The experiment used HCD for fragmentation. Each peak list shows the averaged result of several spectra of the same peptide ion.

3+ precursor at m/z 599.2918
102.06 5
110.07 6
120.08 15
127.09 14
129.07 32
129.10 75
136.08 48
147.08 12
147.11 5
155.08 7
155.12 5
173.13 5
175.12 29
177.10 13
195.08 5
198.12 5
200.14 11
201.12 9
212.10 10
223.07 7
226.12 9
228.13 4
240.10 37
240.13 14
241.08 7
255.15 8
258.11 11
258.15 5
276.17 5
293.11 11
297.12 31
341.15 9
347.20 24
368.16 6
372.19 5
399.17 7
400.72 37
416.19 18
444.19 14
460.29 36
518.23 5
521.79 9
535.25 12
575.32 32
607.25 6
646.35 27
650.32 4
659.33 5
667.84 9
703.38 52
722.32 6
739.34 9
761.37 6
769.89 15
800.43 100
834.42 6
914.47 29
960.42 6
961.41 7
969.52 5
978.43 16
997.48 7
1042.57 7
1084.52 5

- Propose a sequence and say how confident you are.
  * EQGFYEKNPGADIATR (prob. 99%)

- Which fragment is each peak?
  800.43 y8+, 703.38 y7+, 136.08 imm. Y, 240.10 b2-H2O+, 400.72 y8++, 460.29 y4+, 129.07 int GA, 575.32 y5+, 297.12 b3-H2O+, 914.47 y9+, 175.12 y1+, 646.35 y6+, 347.20 y3+, 978.43 b8-H2O+, 120.08 imm. F, 769.89 y14++, 240.13 int EK-H2O, 127.09 int PG-CO, 444.19 b4-H2O+, 535.25 int YEKN, 258.11 b2+, 293.11 int YE, 212.10 int NP, 667.84 y12++, 341.15 int PGAD, 226.12 int PGA, 521.79 y10++, 1042.57 y10+, 155.08 int PG, 241.08 b2-NH3+, 368.16 int GFY, 607.25 b5-H2O+, 761.37 y14-NH3++, 102.06 a1+, 372.19 int EKN, 659.33 y12-NH3++, 276.17 y2+, 258.15 int EK

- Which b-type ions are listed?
  b2.

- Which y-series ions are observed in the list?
  y1, y2, y3, y4, y5, y6, y7, y8, y9, y10, y12 and y14.

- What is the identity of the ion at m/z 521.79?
  mz=521.79; ion=y10++; description=the last 10 residues (KNPGADIATR), charge 2+

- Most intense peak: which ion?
  The peak at m/z 800.43 is the ion y8+, which here means the last 8 residues (PGADIATR), charge 1+.